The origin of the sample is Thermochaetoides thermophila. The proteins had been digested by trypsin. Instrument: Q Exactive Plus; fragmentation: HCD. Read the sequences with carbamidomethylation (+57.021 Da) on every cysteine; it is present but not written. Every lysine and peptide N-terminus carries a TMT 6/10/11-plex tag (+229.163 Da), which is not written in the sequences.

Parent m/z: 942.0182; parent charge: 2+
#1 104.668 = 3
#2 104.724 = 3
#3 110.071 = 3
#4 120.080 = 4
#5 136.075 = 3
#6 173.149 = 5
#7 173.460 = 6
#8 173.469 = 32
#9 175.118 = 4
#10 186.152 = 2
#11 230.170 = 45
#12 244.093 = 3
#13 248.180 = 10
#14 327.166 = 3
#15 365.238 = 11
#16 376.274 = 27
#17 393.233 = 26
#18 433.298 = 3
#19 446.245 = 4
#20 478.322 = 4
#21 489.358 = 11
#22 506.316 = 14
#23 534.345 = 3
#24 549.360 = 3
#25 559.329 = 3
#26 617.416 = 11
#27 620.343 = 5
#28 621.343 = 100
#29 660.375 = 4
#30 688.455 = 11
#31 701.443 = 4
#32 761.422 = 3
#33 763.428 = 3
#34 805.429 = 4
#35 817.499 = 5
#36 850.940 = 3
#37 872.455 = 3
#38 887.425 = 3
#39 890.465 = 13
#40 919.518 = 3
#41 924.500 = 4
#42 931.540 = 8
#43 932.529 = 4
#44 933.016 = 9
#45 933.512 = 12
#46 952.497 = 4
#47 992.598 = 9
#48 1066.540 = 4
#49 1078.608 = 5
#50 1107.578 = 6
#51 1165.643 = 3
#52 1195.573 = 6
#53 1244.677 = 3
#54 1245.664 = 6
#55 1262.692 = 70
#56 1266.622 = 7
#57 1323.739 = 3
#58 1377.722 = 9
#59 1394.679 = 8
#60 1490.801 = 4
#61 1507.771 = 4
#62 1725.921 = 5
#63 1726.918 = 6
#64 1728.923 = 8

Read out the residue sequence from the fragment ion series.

Precursor (2+) at m/z 942.0182: neutral mass 1882.022 Da.

y series (read from the C-terminus; start 19.018, water plus a proton):
y1 376.274: +357.256 = K(+229.16)
y2 489.358: +113.084 = L/I
y3 617.416: +128.058 = Q
y4 688.455: +71.039 = A
y5 817.499: +129.044 = E
y6 931.540: +114.041 = N
y7 1078.608: +147.068 = F
y8 1165.643: +87.035 = S
y9 1262.692: +97.049 = P
y10 1377.722: +115.030 = D
y11 1490.801: +113.079 = L/I
Difference between MH+ and the last y ion: 392.23 = Y with the terminal +229.16

For the b series, read from the N-terminus and start from a proton (1.007):
b1 393.233: +392.226 = Y with the terminal +229.16
b2 506.316: +113.083 = L/I
b3 621.343: +115.027 = D
b5 805.429: +184.086 = a gap, perhaps P + S
b6 952.497: +147.068 = F
b7 1066.540: +114.043 = N
b8 1195.573: +129.033 = E
b9 1266.622: +71.049 = A
b10 1394.679: +128.057 = Q
b11 1507.771: +113.092 = L/I
Step from the last b ion to MH+ less water: 357.25 = K(+229.16)

This spectrum was matched to YIDPSFNEAQIK, which has a computed mass of 1882.024 Da. The mass differences alone cannot distinguish L from I.

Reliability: very high, 99%
Peak annotations:
Imm-F 120.08
Imm-Y 136.08
tag ion 230.17
int(NE) 244.09
a1+ 365.24
y1+ 376.27
b1+ 393.23
a2+ 478.32
y2+ 489.36
b2+ 506.32
y3+ 617.42
b3+ 621.34
y4+ 688.46
b5+ 805.43
y5+ 817.50
a6+ 924.50
y6+ 931.54
prec-H2O++ 933.02
prec-NH3++ 933.51
b6+ 952.50
b7+ 1066.54
y7+ 1078.61
y8+ 1165.64
b8+ 1195.57
y9-H2O+ 1244.68
y9-NH3+ 1245.66
y9+ 1262.69
b9+ 1266.62
y10+ 1377.72
b10+ 1394.68
y11+ 1490.80
b11+ 1507.77